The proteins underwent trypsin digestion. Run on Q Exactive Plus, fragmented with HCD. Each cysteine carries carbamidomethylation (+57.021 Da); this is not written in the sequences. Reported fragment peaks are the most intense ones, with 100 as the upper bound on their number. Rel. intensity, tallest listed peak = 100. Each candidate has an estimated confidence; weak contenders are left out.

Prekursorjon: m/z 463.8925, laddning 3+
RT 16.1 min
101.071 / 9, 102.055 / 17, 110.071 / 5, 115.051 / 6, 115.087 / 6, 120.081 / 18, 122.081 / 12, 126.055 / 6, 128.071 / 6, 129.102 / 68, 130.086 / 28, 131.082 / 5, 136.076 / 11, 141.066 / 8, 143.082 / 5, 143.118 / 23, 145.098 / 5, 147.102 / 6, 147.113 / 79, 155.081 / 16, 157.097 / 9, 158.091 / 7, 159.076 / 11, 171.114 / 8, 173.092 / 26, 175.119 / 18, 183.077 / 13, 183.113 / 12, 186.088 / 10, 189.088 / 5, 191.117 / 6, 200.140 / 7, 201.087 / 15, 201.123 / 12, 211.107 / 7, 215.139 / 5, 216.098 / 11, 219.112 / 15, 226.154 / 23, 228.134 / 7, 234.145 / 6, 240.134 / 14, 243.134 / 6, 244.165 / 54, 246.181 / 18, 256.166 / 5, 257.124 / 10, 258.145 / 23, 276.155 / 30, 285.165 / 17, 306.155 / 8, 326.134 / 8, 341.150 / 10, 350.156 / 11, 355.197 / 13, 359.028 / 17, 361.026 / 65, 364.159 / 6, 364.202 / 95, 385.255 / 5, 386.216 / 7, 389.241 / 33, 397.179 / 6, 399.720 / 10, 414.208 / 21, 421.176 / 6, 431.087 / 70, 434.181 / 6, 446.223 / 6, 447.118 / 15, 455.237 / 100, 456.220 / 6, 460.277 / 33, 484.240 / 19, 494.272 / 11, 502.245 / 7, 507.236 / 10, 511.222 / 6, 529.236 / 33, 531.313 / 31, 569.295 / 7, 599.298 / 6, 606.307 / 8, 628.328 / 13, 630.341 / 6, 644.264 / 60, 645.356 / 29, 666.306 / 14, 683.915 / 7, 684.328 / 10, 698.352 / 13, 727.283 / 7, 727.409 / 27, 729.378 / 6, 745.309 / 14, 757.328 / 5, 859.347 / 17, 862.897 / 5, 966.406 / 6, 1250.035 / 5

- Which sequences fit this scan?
  RQEDDTNAALEK (0.99)

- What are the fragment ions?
  147.11 y(1) | 276.16 y(2) | 389.24 y(3) | 460.28 y(4) | 531.31 y(5) | 645.36 y(6) | 285.17 b(2) | 414.21 b(3) | 529.24 b(4) | 644.26 b(5) | 745.31 b(6) | 859.35 b(7) | 129.10 y(1)-H2O | 130.09 y(1)-NH3 | 258.15 y(2)-H2O | 628.33 y(6)-NH3 | 729.38 y(7)-NH3 | 397.18 b(3)-NH3 | 511.22 b(4)-H2O | 421.18 b(7)-H2O(2+) | 386.22 a(3) | 256.17 internal-AAL | 257.12 internal-NAA | 101.07 imm(Q) | 102.06 imm(E)

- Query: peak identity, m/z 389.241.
  The ion at m/z 389.241 is y(3), corresponding to the last 3 residues (LEK), charge 1+.

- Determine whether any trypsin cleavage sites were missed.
  No cut occurred after R1, so the count is 1.

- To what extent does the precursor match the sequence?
  Calc. m/z 463.8917, error +1.8 ppm.